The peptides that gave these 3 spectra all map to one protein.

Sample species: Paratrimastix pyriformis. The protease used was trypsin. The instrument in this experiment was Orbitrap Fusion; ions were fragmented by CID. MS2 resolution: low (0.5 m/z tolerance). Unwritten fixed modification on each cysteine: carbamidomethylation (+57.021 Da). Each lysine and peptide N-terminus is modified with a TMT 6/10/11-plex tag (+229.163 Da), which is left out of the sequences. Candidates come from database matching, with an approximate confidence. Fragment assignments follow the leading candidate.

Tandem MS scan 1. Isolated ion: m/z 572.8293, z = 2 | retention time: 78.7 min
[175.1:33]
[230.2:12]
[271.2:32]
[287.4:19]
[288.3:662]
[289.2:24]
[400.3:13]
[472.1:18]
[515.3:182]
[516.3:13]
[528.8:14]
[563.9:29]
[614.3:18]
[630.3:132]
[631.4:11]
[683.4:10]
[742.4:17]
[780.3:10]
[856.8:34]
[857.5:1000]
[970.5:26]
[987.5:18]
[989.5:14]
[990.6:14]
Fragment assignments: y(1) (175.1), y(2)-NH3 (271.2), y(2) (288.3), b(3) (515.3), b(3) isotope (516.3), p-H2O++ (563.9), y(5) (630.3), y(5) isotope (631.4), b(6) (857.5), b(7) (970.5)
Match: GIDVQDIR (very strong)

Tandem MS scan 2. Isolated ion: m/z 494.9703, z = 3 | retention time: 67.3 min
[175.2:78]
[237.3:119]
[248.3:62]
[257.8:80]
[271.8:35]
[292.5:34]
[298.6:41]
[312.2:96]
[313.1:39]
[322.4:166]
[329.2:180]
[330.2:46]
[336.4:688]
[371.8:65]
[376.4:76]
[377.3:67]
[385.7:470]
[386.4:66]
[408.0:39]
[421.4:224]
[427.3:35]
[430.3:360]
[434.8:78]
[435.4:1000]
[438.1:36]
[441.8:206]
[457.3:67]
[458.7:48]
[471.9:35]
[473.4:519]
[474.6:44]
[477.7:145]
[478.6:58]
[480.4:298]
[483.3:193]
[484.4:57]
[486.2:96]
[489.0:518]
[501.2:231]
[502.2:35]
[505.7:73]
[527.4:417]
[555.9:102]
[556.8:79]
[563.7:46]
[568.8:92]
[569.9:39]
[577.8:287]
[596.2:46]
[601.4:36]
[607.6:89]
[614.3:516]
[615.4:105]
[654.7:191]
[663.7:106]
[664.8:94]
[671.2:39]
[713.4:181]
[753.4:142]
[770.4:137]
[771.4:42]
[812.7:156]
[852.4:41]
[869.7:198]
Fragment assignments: y(1) (175.2), b(3)++ (271.8), y(3)-NH3 (312.2), y(3) (329.2), b(4)++ (336.4), b(5)++ (385.7), b(1) (386.4), y(4) (430.3), b(6)++ (435.4), p-H2O+++ (489.0), y(5) (501.2), y(5) isotope (502.2), b(8)++ (527.4), b(9)++ (577.8), y(6) (614.3), y(6) isotope (615.4), y(7) (713.4), b(5)-NH3 (753.4), b(5) (770.4), b(5) isotope (771.4), b(6) (869.7)
Match: RGVEVVIATPGR (very strong)

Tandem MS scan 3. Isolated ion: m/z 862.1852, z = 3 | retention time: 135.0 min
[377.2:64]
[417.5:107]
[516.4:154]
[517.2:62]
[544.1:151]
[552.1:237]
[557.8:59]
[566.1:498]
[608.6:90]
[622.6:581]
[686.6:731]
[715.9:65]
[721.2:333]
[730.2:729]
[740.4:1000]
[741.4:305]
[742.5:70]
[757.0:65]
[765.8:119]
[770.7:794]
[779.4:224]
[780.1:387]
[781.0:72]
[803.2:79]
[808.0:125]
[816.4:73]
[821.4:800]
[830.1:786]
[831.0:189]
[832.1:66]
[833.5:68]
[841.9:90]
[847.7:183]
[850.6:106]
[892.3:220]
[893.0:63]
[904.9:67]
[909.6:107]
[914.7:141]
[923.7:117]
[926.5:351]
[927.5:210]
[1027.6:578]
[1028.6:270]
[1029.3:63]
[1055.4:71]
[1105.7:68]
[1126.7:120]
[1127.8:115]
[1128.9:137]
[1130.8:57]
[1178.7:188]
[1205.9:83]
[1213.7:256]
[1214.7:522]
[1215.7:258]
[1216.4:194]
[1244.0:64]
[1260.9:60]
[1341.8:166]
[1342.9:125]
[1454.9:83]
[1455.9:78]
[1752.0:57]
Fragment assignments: b(1) (377.2), b(3)++ (417.5), b(5)++ (516.4), y(5) (544.1), b(6)++ (566.1), b(7)++ (622.6), b(8)++ (686.6), b(9)-H2O++ (721.2), b(9)++ (730.2), y(7) (740.4), y(7) isotope (741.4), b(10)-H2O++ (770.7), b(10)++ (779.4), b(11)++ (830.1), b(3) (833.5), y(8)-NH3 (909.6), y(8) (926.5), y(8) isotope (927.5), y(9) (1027.6), y(9) isotope (1028.6), y(17)++ (1055.4), y(10) (1126.7), b(6) (1130.8), b(18)++ (1205.9), y(11) (1213.7), b(7) (1244.0), y(12) (1341.8), y(12) isotope (1342.9), y(13) (1454.9), y(13) isotope (1455.9), y(16) (1752.0)
Match: FVKPTVIQSVTWPVALQGR (very strong)

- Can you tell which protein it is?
  RNA helicase (PAPYR_3459, A0ABQ8UQV3).

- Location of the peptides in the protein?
  FVKPTVIQSVTWPVALQGR (185-203), RGVEVVIATPGR (287-298), GIDVQDIR (474-481).

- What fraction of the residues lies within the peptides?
  The peptides include 39 of the 647 residues of the protein (6%).